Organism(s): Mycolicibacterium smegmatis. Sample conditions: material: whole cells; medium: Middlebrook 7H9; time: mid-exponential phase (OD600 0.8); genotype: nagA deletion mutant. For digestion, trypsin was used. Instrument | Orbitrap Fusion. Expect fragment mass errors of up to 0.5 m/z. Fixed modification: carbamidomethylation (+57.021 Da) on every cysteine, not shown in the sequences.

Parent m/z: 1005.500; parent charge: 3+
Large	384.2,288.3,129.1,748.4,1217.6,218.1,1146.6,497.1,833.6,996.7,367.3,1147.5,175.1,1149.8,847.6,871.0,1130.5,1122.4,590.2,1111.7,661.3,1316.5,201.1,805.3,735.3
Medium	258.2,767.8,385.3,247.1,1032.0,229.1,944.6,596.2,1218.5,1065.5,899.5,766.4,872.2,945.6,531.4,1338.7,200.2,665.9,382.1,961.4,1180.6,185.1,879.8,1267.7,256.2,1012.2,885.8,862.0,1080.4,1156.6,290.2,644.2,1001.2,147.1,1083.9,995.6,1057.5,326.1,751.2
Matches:
* VFHHTEVDDKFSGQGLAGELVSAGLSDAK, probability 90%
Modified residues: none
Formula: C132H204N36O45
Calculated mass: 3013.4781 Da
Explained intensity: 36%
Bond coverage: 13 of 28
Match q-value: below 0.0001
Precursor neutral mass: 3013.478 Da
Stretches of unproven order: V1-F2, H4-E6, V7-D9, K10-G15, G18-L20, G24-D27
Fragment ions:
384.2  b3
129.1  y1-H2O
748.4  y8
1217.6  y13
218.1  y2
1146.6  y12
1147.5  y12 13C
847.6  y9
590.2  y6
661.3  y7
1316.5  y26²⁺
247.1  b2
229.1  b2-H2O
1218.5  y13 13C
899.5  b16²⁺
200.2  y2-H2O
665.9  y14²⁺
1080.4  b9
147.1  y1
751.2  b6